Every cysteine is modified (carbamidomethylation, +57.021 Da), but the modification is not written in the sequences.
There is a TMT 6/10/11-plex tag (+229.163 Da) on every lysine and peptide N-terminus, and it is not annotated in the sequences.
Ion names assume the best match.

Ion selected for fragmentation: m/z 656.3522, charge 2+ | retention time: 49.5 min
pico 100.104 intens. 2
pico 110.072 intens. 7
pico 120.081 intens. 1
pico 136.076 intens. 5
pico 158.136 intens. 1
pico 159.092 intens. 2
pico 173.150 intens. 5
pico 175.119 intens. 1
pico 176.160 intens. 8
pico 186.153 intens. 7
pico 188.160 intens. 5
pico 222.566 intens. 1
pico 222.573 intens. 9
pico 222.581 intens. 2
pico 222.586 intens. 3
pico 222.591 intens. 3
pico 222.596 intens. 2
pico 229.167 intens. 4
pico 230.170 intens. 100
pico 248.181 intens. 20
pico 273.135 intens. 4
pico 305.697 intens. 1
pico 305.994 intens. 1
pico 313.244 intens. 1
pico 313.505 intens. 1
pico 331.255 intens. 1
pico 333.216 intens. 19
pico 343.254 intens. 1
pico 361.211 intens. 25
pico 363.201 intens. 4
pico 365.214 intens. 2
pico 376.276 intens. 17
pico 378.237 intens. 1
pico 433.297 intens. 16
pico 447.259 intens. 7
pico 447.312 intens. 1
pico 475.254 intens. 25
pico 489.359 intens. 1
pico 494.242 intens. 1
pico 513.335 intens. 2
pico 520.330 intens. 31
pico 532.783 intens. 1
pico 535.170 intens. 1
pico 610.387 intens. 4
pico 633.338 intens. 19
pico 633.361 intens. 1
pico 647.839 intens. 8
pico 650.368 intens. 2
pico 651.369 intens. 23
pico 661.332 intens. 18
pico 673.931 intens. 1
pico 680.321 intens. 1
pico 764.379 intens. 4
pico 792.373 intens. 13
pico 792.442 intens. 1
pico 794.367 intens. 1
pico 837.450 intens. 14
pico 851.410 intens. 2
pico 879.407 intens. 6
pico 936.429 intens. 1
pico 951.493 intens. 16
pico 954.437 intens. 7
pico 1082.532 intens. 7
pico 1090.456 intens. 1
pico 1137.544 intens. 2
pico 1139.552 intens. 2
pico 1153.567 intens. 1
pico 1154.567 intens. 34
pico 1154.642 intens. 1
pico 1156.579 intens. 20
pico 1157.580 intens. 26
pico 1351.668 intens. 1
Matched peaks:
- 376.276: y1 +K
- 433.297: y2 +G
- 520.330: y3 +S
- 651.369: y4 +M
- 837.450: y5 +W
- 951.493: y6 +N
- 361.211: b1 +M
- 475.254: b2 +N
- 661.332: b3 +W
- 792.373: b4 +M
- 879.407: b5 +S
- 936.429: b6 +G
- 633.361: y4-H2O
- 333.216: a1
- 447.259: a2
- 633.338: a3
- 764.379: a4
- 851.410: a5
- 647.839: p-NH3++
- 159.092: imm W
- 230.170: whole tag
Interpretation: MNWMSGK
Probability: 99%
Alternatives: none in contention
Formula: C52[13C]8H96N12[15N]2O14S2
Calculated mass: 1310.6881 Da
Bond coverage: 6 of 6
Protein match: ATP-dependent 6-phosphofructokinase, muscle type (Pfkm, P47857)
Species: Mus musculus
Precursor neutral mass: 1310.690 Da
Order taken from the database: none

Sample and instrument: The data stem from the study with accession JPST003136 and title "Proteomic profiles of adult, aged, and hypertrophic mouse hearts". The sample derives from Mus musculus. The study examines how protein isoform usage in the mouse heart changes with age and with isoproterenol-induced pathological hypertrophy, compared with the fetal gene program. Adult and aged mice of both sexes received saline or isoproterenol by osmotic pump for 7 or 14 days. Left ventricle proteomes were multiplexed with TMT 10-plex. The protease used was trypsin. Measured on Q Exactive (HCD).